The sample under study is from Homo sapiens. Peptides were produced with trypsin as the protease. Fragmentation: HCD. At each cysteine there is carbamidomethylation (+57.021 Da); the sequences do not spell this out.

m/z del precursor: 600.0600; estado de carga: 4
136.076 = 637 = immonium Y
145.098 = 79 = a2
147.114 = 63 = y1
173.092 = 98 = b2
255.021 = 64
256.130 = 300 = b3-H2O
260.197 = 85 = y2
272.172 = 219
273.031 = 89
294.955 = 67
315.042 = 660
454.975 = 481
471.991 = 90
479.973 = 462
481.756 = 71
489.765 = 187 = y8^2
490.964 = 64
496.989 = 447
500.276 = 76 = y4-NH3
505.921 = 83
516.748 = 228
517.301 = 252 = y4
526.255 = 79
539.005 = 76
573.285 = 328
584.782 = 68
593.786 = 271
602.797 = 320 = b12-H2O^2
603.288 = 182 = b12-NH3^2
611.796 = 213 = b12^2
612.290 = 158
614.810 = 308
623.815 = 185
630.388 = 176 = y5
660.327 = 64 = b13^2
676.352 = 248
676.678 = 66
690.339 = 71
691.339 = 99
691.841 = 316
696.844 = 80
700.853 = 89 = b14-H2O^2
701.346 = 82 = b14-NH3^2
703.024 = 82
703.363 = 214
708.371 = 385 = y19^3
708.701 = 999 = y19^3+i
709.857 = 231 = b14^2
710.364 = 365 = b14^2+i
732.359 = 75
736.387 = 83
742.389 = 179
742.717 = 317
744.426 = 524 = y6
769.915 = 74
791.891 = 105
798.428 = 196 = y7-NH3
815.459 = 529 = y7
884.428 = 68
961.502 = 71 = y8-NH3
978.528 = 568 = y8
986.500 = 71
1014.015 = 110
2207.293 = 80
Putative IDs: {"ATTPPNQGRPDSPVYANLQELK at M+1": "60%", "ATTPPN[+0.9840]QGRPDSPVYANLQELK": "20%", "ATTPPNQ[+0.9840]GRPDSPVYANLQELK": "10%"}
Source protein: Rho GTPase-activating protein 12 (ARHGAP12, Q8IWW6) | Location: 229-250 | Protein's organism: Homo sapiens | Neutral mass: 2396.211 Da (M+1 peak)